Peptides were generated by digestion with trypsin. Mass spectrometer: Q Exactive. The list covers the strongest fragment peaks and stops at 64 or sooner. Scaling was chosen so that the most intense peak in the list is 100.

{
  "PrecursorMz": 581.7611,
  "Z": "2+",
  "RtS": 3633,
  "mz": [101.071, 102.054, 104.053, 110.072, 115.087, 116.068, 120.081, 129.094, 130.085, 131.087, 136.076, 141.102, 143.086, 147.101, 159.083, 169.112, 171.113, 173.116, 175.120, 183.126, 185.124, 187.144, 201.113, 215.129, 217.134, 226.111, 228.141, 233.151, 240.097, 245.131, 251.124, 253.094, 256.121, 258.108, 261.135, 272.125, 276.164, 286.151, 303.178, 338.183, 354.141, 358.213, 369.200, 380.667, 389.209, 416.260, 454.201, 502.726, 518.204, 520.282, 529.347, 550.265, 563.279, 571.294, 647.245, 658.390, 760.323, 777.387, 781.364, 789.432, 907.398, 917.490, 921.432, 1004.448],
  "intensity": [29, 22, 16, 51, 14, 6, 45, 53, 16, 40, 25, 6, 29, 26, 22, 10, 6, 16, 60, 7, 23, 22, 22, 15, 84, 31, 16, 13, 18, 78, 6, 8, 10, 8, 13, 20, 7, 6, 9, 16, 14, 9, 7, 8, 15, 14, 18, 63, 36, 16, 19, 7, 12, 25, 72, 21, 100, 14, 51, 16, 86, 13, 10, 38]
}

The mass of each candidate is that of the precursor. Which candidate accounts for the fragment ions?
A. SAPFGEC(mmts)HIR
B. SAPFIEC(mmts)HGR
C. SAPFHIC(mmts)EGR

Choice B, SAPFIEC(mmts)HGR. Matched b and y ion counts: 7 for A, 10 for B and 7 for C.

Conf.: almost certain
Peak identities: 175.120 = y1+ | 369.200 = y3+ | 518.204 = y4+ | 647.245 = y5+ | 760.323 = y6+ | 380.667 = y6++ | 907.398 = y7+ | 454.201 = y7++ | 1004.448 = y8+ | 502.726 = y8++ | 358.213 = PFI internal | 102.054 = imm. E | 110.072 = imm. H | 120.081 = imm. F
Further peaks fit a co-eluting peptide: QNQMELLQR, 2+, precursor 580.30. Ions: 303.178 = y2+ | 416.260 = y3+ | 529.347 = y4+ | 658.390 = y5+ | 789.432 = y6+ | 917.490 = y7+